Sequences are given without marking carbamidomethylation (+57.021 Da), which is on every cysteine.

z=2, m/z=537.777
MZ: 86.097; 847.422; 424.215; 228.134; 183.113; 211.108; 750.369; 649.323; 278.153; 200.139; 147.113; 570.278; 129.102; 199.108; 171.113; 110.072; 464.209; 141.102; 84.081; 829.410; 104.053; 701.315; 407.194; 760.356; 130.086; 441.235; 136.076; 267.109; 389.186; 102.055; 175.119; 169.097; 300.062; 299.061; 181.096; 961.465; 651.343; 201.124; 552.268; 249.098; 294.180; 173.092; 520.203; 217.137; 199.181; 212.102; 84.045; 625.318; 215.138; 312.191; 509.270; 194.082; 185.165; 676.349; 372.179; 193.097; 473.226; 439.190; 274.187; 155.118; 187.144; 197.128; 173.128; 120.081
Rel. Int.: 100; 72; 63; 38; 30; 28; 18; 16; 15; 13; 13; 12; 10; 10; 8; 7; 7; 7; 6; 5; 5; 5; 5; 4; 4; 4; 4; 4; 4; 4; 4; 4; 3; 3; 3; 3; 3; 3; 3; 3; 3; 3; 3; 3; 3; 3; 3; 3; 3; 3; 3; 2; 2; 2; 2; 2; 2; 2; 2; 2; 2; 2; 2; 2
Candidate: LNPTIEEMK (confidence 0.99)
Mods: none | Molecular formula: C46H79N11O16S | Calculated mass: 1073.5427 Da | Matched intensity: 79% | Backbone bonds with an ion: 7 of 8 | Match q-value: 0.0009 | Observed mass: 1073.539 Da | Residues the ladder does not order: I5-E6
Ions assigned: imm. E-H2O (84.045), imm. K-NH3 (84.081), imm. L/I (86.097), imm. E (102.055), imm. M (104.053), y1-H2O (129.102), y1-NH3 (130.086), y1 (147.113), int PT-CO (171.113), int PT-H2O (181.096), int TI-CO (187.144), int TI-H2O (197.128), int PT (199.108), a2 (200.139), b2-NH3 (211.108), int NP (212.102), int TI (215.138), b2 (228.134), y2 (278.153), int PTI-H2O (294.180), int PTI (312.191), int IEE (372.179), y3-H2O (389.186), y3 (407.194), y7²⁺ (424.215), int PTIE (441.235), int TIEE (473.226), int PTIEE (570.278), y5 (649.323), int PTIEEM (701.315), y6 (750.369), y7-H2O (829.410), y7 (847.422), y8 (961.465)

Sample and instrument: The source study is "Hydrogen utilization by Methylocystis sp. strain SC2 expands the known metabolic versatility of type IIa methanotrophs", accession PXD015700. In terms of species, the sample is from Methylocystis hydrogenophila. The study tests whether the type IIa methanotroph Methylocystis sp. strain SC2 can use hydrogen together with methane to raise biomass and protein yield. Cultures were grown at different CH4/O2 ratios with or without added H2, and their proteomes were compared by label-free proteomics. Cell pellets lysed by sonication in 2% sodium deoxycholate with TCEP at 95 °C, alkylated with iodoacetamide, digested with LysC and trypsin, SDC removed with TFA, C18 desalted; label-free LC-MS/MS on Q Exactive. Sample conditions: strain: SC2; material: cells. enzyme=trypsin. Tandem mass spectra were obtained on Q Exactive.